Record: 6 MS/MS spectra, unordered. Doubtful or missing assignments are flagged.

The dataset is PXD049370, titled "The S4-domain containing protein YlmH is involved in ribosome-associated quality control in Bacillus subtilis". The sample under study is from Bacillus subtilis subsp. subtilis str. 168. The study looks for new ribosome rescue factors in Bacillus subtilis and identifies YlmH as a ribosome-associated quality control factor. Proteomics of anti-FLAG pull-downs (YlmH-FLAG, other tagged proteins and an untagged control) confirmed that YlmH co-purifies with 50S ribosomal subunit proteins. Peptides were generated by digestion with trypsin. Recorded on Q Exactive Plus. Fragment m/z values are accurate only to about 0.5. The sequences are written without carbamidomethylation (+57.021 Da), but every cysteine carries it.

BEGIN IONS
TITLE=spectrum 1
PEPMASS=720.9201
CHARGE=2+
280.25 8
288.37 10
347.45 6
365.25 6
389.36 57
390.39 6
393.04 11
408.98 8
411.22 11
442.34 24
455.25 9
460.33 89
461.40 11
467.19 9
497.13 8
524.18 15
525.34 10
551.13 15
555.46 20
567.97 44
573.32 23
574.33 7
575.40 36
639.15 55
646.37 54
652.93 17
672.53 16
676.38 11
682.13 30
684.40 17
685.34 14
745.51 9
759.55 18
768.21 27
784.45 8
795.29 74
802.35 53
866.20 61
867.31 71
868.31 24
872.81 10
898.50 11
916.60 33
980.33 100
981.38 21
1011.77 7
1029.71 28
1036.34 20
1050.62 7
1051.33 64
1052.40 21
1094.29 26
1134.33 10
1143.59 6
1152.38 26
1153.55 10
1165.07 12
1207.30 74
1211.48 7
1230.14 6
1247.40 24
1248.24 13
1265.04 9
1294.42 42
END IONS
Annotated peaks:
  460.33 y4
  575.40 y5 +D
  646.37 y6 +A
  745.51 y7 +V
  802.35 y8 +G
  455.25 b4
  567.97 b5 +L
  639.15 b6 +A
  795.29 b8 +GV
  866.20 b9 +A
  1094.29 b11 +DI
  1207.30 b12 +L
  1294.42 b13 +S
  1211.48 y12-NH3
  461.40 y4 isotope
Likeliest peptide: [+42.0106]-AVLELAGVADILSK, probable, 85%
Intensity explained: 41% | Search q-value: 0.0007 | Protein: Small ribosomal subunit protein uS5 (rpsE, P21467) | Measured neutral mass: 1439.826 Da

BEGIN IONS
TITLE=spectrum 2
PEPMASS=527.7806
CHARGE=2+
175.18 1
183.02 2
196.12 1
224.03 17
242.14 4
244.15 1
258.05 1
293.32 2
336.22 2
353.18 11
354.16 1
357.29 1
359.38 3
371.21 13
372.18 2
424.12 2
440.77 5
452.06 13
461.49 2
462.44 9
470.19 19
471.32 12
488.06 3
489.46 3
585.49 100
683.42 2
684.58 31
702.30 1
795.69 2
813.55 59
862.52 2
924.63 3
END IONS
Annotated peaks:
  175.18 y1 +R
  359.38 y3 +AI
  585.49 y5 +PE
  684.58 y6 +V
  813.55 y7 +E
  242.14 b2 +[+42.0106]-AQ
  371.21 b3 +E
  470.19 b4 +V
  795.69 y7-H2O
  924.63 y8-NH3
  462.44 y8-H2O 2+
  224.03 b2-H2O
  353.18 b3-H2O
  452.06 b4-H2O
  372.18 b3 isotope
Likeliest peptide: [+42.0106]-AQEVPEAIR, favoured, 65%
Measured neutral mass: 1053.547 Da

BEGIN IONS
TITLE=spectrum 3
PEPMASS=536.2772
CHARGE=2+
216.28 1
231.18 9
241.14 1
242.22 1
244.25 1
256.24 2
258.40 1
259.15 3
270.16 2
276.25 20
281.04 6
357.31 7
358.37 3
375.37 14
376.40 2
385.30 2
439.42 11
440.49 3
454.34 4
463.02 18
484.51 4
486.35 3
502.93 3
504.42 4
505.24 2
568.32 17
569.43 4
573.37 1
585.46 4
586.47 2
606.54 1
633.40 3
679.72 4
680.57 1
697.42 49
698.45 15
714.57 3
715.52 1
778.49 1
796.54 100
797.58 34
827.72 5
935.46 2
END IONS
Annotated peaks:
  439.42 y3 +YTR
  568.32 y4 +E
  697.42 y5 +Q[+0.9840]
  796.54 y6 +V
  463.02 y7 2+ +K
  375.37 b3 +FKV
  504.42 b4 +Q[+0.9840]
  633.40 b5 +E
  357.31 b3-H2O
  486.35 b4-H2O
  276.25 y2 or b2
  376.40 b3 isotope
  440.49 y3 isotope
  505.24 b4 isotope
  569.43 y4 isotope
  698.45 y5 isotope
  797.58 y6 isotope
Likeliest peptide: FKVQ[+0.9840]EYTR, secure, 99%
Intensity explained: 82% | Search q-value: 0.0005 | Protein: Small ribosomal subunit protein uS14B (rpsN1, P12878) | Measured neutral mass: 1070.540 Da

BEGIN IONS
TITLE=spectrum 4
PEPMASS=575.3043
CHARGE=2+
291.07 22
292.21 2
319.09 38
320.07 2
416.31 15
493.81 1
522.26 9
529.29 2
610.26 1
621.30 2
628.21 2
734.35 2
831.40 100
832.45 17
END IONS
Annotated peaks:
  522.26 y4
  621.30 y5 +V
  734.35 y6 +L
  831.40 y7 +P
  319.09 b2 +[+26.0157]-YE
  529.29 b4 +PL
  628.21 b5 +V
  610.26 b5-H2O
  291.07 a2
  416.31 y7 2+ or b3
  832.45 y7 isotope
Likeliest peptide: [+26.0157]-YEPLVPMFK, probable, 85%
Intensity explained: 98% | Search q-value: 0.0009 | Protein: Ribonuclease R (rnr, O32231) | Measured neutral mass: 1148.594 Da

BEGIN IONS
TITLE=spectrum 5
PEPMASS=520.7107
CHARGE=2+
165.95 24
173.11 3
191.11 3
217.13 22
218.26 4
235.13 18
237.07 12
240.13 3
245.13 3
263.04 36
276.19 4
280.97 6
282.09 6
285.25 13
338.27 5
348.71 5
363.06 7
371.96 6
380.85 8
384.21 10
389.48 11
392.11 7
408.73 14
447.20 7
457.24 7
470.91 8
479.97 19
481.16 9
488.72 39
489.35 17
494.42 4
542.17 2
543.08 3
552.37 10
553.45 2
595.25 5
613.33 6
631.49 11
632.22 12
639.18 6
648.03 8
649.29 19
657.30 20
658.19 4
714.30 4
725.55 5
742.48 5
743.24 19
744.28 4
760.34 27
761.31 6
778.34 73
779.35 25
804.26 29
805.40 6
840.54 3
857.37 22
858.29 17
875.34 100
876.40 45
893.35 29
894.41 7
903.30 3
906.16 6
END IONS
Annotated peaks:
  165.95 y1 +M[+15.9949]
  237.07 y2 +A
  384.21 y3 +F
  649.29 y5 +QH
  778.34 y6 +E
  893.35 y7 +D
  447.20 y7 2+
  263.04 b2 +FD
  392.11 b3 +E
  657.30 b5 +QH
  804.26 b6 +F
  875.34 b7 +A
  632.22 y5-NH3
  760.34 y6-H2O
  245.13 b2-H2O
  639.18 b5-H2O
  857.37 b7-H2O
  235.13 a2
  658.19 b5 isotope
  779.35 y6 isotope
  805.40 b6 isotope
  876.40 b7 isotope
  894.41 y7 isotope
Likeliest peptide: FDEQHFAM[+15.9949], secure, 99%
Intensity explained: 61% | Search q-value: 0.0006 | Protein: Ribonuclease R (rnr, O32231) | Measured neutral mass: 1039.407 Da | Termini: one end was not made by the enzyme

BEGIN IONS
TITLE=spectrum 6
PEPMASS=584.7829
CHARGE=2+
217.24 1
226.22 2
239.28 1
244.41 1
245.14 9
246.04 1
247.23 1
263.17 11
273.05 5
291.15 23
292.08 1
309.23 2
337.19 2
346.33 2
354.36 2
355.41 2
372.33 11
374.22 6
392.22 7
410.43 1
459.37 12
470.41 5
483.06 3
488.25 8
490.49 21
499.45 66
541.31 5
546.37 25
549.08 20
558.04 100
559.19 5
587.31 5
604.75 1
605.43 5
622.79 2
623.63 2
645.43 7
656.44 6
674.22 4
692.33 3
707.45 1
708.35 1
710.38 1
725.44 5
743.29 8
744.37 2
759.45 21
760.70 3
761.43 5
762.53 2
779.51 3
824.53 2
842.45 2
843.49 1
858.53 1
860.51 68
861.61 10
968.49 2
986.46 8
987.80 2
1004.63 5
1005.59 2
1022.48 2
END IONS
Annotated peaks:
  372.33 y3 +PQK
  459.37 y4 +S
  546.37 y5 +S
  645.43 y6 +V
  759.45 y7 +N
  860.51 y8 +T
  499.45 y9 2+ +H
  710.38 b6
  1022.48 b9 +SPQ
  490.49 y9-H2O 2+
  291.15 b2-H2O
  392.22 b3-H2O
  605.43 b5-H2O
  692.33 b6-H2O
  779.51 b7-H2O
  1004.63 b9-H2O
  861.61 y8 isotope
Likeliest peptide: [+42.0106]-EHTNVSSPQK, probable, 85%
Intensity explained: 52% | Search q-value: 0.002 | Protein: Small ribosomal subunit protein uS12 (rpsL, P21472) | Measured neutral mass: 1167.551 Da